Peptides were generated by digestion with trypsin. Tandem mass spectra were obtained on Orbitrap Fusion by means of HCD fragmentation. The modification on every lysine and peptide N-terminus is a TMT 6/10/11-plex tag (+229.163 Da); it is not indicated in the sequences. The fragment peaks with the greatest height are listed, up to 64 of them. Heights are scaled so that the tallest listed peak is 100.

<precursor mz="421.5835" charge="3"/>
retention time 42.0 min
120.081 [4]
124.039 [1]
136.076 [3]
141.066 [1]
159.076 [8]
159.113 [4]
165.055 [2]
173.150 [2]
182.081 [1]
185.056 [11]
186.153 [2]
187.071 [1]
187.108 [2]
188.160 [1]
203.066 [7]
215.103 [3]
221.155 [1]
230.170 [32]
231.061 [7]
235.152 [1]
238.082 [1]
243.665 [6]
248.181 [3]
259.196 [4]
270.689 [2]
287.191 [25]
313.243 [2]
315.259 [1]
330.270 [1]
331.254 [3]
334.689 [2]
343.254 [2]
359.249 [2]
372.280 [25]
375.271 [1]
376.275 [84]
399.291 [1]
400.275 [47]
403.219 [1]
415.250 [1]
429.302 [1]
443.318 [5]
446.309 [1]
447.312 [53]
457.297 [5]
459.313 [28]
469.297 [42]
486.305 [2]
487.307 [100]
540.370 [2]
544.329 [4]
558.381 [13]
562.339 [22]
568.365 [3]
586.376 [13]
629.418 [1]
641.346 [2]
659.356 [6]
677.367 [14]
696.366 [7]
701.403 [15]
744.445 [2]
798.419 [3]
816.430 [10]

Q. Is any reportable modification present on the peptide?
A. No reportable modification.

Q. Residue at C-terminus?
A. Lysine (K).

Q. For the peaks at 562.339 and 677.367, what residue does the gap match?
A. Peak-to-peak difference 115.028; matches aspartate (D), residue mass 115.027.

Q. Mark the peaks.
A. {"376.275": "y1 +K", "447.312": "y2 +A", "562.339": "y3 +D", "677.367": "y4 +D", "287.191": "b1 +G", "400.275": "b2 +L", "487.307": "b3 +S", "586.376": "b4 +V", "701.403": "b5 +D", "816.430": "b6 +D", "359.249": "y1-NH3", "429.302": "y2-H2O", "544.329": "y3-H2O", "659.356": "y4-H2O", "469.297": "b3-H2O", "568.365": "b4-H2O", "798.419": "b6-H2O", "259.196": "a1", "372.280": "a2", "459.313": "a3", "558.381": "a4", "159.076": "DA-CO internal", "159.113": "SV-CO internal", "187.071": "DA internal", "187.108": "SV internal", "203.066": "DD-CO internal", "215.103": "VD internal", "231.061": "DD internal", "230.170": "intact tag"}

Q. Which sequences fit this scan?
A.
* GLSVDDAK [0.99]

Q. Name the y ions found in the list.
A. y1, y2, y3 and y4.

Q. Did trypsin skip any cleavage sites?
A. No site was missed.

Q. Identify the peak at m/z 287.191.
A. m/z 287.191, ion b1, the first residue (G), charge 1+.